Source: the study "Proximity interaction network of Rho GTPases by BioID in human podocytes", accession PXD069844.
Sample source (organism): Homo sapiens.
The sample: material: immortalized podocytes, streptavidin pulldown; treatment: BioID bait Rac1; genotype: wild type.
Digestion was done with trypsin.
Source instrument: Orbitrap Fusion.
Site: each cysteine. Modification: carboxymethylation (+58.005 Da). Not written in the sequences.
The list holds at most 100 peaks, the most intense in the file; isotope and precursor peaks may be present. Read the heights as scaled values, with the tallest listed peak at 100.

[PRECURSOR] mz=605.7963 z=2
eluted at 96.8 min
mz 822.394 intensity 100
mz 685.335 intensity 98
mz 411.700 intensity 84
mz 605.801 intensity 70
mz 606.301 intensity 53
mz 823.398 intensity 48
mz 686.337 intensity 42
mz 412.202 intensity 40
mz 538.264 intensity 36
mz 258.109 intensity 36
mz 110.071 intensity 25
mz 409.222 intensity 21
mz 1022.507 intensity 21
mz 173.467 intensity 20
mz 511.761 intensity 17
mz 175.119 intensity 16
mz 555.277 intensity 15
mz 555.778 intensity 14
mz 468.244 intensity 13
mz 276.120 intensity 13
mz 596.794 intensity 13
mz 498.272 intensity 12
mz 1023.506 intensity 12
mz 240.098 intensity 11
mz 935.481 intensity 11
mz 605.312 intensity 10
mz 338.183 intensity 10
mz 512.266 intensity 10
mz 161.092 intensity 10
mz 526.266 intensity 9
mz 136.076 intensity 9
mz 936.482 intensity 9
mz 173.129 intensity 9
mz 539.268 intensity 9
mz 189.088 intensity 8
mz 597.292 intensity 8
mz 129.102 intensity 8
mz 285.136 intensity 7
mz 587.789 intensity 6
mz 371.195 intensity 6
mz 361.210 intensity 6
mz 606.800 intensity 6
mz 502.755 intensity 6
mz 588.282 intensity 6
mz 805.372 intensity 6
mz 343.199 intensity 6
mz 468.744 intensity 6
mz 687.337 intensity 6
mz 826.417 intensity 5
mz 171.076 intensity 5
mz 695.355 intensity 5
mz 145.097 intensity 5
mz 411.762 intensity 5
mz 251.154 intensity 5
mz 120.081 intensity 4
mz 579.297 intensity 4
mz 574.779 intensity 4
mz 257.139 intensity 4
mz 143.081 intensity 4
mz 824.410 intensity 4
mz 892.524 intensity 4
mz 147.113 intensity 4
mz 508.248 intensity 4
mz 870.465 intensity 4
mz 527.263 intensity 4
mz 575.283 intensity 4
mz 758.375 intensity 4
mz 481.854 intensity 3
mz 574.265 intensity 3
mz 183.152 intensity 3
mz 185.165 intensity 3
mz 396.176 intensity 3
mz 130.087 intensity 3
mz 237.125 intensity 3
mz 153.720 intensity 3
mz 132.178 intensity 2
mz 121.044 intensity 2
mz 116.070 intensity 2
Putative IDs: {"TSSIHFEAYR": 0.99}
Theoretical neutral mass: 1209.5778 Da
Matched intensity: 85%
Backbone bonds with an ion: 9 of 9
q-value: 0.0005
Protein match: Septin-9 (SEPTIN9, Q9UHD8)
Residues: 552-561
Taxon: Homo sapiens
Neutral mass: 1209.578 Da
Peptide ends: one end was not made by the enzyme
Order not fixed by the main ion series: none
Peak assignments: 110.071 imm H; 120.081 imm F; 136.076 imm Y; 161.092 a2; 171.076 b2-H2O; 175.119 y1; 189.088 b2; 251.154 internal IH; 257.139 internal HF-CO; 258.109 b3-H2O; 276.120 b3; 285.136 internal HF; 338.183 y2; 371.195 b4-H2O; 409.222 y3; 411.700 y6++; 412.202 y6++ isotope; 468.244 y7++; 468.744 y7++ isotope; 498.272 a5; 502.755 y8-H2O++; 508.248 b5-H2O; 511.761 y8++; 512.266 y8++ isotope; 526.266 b5; 527.263 internal IHFE; 538.264 y4; 539.268 y4 isotope; 555.277 y9++; 555.778 y9++ isotope; 596.794 p-H2O++; 597.292 p-H2O++ isotope; 605.801 p++; 606.301 p++ isotope; 606.800 p++ 2nd isotope; 685.335 y5; 686.337 y5 isotope; 687.337 y5 2nd isotope; 805.372 y6-NH3; 822.394 y6; 823.398 y6 isotope; 935.481 y7; 936.482 y7 isotope; 1022.507 y8; 1023.506 y8 isotope